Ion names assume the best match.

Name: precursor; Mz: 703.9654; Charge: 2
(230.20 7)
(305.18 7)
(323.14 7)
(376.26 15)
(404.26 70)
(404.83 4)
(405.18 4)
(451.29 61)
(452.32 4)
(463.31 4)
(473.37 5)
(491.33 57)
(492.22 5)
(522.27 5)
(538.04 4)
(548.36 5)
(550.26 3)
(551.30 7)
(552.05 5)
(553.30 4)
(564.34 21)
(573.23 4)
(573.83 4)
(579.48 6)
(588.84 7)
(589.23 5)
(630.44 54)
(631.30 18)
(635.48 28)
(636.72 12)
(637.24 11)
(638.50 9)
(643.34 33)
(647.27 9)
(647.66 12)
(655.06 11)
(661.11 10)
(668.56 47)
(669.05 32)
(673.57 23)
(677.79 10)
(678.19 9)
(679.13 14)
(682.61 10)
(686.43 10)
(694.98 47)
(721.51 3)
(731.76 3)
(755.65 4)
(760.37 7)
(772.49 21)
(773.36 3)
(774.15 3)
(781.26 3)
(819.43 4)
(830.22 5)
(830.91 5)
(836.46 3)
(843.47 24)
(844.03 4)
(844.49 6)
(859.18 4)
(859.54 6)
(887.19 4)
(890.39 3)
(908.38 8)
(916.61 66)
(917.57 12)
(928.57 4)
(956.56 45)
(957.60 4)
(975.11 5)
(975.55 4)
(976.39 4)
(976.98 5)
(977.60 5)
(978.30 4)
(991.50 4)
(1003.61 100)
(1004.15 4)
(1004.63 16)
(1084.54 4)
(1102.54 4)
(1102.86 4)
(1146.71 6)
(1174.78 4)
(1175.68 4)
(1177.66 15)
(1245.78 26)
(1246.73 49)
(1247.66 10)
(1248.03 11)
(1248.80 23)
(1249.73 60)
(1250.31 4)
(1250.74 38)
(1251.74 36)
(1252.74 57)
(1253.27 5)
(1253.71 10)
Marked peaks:
mz,ion
451.29,y1
564.34,y2
635.48,y3
916.61,y6
1003.61,y7
404.26,b1
491.33,b2
772.49,b5
843.47,b6
956.56,b7
473.37,b2-H2O
376.26,a1
463.31,a2
928.57,a7
694.98,parent-H2O²⁺
452.32,y1 13C
492.22,b2 13C
773.36,b5 13C
917.57,y6 13C
957.60,b7 13C
Interpretation: (+304.21)-VSPIAALK(+304.21)
Confidence: 0.99
Modifications: a TMTpro tag on the N-terminus and a TMTpro tag on K8
Calculated mass: 1405.9154 Da
Precursor mass error: +0.6 ppm
Share of listed intensity explained: 39%
Precursor neutral mass: 1405.916 Da
Stretches of unproven order: P3-A5

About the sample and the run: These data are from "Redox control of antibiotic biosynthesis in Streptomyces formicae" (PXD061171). The sample comes from Streptomyces formicae. The enzyme used for digestion was trypsin. Which instrument and fragmentation? Orbitrap Eclipse and CID. The fragment scans are low resolution (about ±0.5 m/z).